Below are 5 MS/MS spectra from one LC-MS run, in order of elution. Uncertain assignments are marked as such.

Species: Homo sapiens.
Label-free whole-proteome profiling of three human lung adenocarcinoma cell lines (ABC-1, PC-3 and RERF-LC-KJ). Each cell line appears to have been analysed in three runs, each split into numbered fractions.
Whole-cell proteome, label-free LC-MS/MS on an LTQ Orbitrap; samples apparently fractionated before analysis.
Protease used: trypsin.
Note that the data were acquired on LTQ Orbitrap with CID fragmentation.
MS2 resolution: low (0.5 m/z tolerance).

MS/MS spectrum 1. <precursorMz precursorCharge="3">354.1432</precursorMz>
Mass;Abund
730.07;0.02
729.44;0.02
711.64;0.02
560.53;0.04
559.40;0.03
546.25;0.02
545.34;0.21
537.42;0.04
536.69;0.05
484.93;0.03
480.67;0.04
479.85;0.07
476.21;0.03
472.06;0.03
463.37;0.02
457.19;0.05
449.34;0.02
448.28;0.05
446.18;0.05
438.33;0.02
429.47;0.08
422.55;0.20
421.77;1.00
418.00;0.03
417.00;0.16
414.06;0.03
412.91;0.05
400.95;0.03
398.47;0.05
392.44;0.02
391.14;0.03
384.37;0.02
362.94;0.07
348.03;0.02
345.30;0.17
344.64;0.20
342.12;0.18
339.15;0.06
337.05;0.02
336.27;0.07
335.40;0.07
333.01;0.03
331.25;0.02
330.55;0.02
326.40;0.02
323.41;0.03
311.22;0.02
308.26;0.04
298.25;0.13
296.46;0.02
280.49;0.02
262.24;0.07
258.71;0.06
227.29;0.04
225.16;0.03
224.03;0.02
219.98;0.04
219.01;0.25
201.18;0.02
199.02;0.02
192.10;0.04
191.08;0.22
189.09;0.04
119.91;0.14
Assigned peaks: no assignments
Leading candidate: no reliable match

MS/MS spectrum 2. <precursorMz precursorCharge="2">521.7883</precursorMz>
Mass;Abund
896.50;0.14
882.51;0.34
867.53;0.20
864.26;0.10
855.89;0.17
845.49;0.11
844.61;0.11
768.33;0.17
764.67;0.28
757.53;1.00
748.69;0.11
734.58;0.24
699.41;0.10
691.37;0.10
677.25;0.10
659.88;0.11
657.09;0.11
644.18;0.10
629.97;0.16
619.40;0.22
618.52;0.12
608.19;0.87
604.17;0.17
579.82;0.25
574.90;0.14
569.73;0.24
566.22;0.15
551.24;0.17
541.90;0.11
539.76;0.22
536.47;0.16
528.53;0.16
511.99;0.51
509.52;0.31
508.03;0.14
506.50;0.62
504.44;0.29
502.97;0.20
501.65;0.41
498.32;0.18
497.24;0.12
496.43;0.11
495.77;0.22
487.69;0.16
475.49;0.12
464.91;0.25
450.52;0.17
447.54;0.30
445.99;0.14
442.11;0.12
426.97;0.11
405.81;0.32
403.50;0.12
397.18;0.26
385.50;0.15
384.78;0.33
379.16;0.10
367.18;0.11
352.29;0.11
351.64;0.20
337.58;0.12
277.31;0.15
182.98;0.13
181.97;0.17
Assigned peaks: no assignments
Leading candidate: no peptide assigned

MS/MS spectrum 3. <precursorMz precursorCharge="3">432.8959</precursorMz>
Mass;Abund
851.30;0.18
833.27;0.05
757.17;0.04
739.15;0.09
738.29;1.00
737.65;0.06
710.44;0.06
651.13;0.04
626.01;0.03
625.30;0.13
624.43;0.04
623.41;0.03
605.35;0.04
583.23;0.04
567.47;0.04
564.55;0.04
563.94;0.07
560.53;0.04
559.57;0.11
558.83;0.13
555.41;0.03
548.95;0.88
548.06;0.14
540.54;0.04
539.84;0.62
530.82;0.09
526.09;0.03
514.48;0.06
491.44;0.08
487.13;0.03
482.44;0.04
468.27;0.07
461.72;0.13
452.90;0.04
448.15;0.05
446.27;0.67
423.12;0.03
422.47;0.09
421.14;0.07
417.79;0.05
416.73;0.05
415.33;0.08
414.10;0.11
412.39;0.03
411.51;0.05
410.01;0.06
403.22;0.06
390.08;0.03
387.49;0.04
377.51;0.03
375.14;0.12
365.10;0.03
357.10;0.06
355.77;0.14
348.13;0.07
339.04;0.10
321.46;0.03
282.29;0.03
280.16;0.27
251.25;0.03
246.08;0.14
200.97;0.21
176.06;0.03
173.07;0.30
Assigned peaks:
ion	m/z
y5	625.30
y6	738.29
y7	851.30
y9 2+	548.06
y10 2+	605.35
b4	446.27
b5 2+	280.16
y6 isotope	739.15
Leading candidate: SNDELLLPHMK
Certainty: doubtful, 35%

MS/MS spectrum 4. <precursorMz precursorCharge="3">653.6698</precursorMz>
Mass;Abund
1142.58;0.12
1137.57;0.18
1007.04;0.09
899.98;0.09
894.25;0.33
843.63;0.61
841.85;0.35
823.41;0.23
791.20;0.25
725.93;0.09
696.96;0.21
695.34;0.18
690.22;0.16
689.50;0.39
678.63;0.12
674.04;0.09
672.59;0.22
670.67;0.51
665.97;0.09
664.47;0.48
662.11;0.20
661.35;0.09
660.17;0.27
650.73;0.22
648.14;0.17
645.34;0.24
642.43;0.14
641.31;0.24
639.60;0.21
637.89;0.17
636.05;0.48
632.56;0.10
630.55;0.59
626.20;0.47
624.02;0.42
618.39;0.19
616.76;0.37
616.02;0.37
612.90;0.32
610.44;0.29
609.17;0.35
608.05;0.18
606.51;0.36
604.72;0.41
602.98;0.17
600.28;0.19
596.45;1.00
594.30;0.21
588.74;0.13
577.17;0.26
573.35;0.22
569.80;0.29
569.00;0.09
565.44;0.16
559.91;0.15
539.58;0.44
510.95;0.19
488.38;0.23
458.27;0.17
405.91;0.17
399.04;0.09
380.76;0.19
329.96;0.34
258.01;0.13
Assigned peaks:
ion	m/z
y5	577.17
y12 2+	630.55
b12 2+	600.28
Leading candidate: SPLSDSILGEQALAVTDDK
Certainty: leaning, 70%
Not ruled out: TEVVMNSQQTPVGTPKDK - doubtful, 5%
Another sequence also explains some of the peaks.

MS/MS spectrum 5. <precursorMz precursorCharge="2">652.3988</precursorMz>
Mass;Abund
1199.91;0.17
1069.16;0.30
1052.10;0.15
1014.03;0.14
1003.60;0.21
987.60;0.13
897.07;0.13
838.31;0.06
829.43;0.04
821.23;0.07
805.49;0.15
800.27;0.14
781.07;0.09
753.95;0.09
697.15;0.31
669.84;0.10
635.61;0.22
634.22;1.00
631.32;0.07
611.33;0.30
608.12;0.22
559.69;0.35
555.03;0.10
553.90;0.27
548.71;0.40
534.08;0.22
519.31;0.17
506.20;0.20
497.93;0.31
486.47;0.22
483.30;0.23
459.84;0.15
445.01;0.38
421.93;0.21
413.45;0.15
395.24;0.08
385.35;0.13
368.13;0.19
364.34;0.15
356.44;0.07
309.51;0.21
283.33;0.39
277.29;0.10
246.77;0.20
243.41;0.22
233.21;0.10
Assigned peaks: no assignments
Leading candidate: unidentified